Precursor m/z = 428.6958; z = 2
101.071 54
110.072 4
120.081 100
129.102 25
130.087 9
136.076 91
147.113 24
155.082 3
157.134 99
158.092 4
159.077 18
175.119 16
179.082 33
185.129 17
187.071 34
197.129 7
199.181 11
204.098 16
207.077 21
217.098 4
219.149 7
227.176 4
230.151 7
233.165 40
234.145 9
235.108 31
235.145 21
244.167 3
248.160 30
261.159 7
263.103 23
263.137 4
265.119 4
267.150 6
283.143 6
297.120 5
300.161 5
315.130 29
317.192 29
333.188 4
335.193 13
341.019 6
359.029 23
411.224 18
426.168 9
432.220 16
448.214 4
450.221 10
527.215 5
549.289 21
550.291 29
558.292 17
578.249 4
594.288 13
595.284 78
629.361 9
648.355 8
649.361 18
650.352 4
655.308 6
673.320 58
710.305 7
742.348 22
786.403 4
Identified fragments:
120.081	imm. F
129.102	y1-H2O
130.087	y1-NH3
147.113	y1
235.108	a2
263.103	b2
594.288	y5
Call: DFGNFEK 45%
Precursor neutral mass: 855.377 Da

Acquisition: Protease: trypsin. Ions fragmented via HCD.